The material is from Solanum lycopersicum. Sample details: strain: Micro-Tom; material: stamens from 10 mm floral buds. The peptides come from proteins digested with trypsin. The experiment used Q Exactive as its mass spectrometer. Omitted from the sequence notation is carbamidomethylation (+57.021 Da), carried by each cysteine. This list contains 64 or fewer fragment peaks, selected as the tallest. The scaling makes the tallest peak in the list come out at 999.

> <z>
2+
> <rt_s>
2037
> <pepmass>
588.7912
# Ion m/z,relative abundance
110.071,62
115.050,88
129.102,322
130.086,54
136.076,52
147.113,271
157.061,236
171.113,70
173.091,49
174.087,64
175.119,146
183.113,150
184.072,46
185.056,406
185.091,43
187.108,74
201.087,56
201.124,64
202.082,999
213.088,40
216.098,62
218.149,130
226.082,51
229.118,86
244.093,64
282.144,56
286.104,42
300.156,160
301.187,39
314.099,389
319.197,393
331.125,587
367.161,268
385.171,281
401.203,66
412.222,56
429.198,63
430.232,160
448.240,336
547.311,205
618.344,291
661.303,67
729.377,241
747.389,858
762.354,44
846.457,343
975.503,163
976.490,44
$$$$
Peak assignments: 129.102 is y1-H2O; 130.086 is y1-NH3; 147.113 is y1; 171.113 is int AV; 173.091 is int TA; 174.087 is a2; 184.072 is b2-H2O; 185.056 is b2-NH3; 201.087 is int EA; 201.124 is y2-NH3; 202.082 is b2; 216.098 is int NE-CO; 218.149 is y2; 226.082 is int NE-H2O; 229.118 is int EV; 244.093 is int NE; 282.144 is int VEA-H2O; 300.156 is int VEA; 301.187 is y3-H2O; 314.099 is b3-NH3; 319.197 is y3; 331.125 is b3; 401.203 is int AVET; 429.198 is int EVEA; 430.232 is y4-H2O; 448.240 is y4; 547.311 is y5; 618.344 is y6; 729.377 is y7-H2O; 747.389 is y7; 846.457 is y8; 975.503 is y9
Assignment: SNEVEAVETAK [very strong]
Molecular formula: C48H81N13O21 | Theoretical neutral mass: 1175.5670 Da | Bond coverage: 9 of 10 | Protein match: E2 ubiquitin-conjugating enzyme (Fni3, K4CGU0) | Stretches of unproven order: S1-N2